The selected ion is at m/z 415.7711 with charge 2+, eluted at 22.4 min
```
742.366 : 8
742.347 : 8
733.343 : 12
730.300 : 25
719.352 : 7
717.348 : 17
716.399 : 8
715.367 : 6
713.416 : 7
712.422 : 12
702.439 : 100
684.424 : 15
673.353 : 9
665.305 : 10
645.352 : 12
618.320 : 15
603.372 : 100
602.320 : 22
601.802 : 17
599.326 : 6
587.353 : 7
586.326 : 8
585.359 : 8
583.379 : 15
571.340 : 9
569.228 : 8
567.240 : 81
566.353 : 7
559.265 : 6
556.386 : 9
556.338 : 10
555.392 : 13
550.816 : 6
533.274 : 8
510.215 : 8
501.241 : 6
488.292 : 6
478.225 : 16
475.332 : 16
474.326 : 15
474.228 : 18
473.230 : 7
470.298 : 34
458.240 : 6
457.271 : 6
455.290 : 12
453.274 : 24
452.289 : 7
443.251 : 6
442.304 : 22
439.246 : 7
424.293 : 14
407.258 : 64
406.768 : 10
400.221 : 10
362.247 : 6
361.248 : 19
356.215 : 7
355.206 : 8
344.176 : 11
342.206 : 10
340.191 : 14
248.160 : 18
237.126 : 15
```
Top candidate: KVEIITK
How sure: 0.99
Mods: none; Precursor error: +0.4 ppm; Explained intensity: 46%; Bond coverage: 6 of 6; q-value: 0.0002; Order not shown by the fragments: none
Fragment matches:
248.160: y2 +TK
361.248: y3 +I
474.326: y4 +I
603.372: y5 +E
702.439: y6 +V
470.298: b4
583.379: b5 +I
684.424: b6 +T
585.359: y5-H2O
340.191: b3-NH3
452.289: b4-H2O
453.274: b4-NH3
566.353: b5-NH3
442.304: a4
406.768: precursor-H2O++
407.258: precursor-NH3++
356.215: internal EII

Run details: The sample is from Phocaeicola dorei CL02T00C15. Sample details: strain: CL02T00C15; medium: SAB+ broth. Peptides were produced with trypsin as the protease. Instrument used: timsTOF Pro.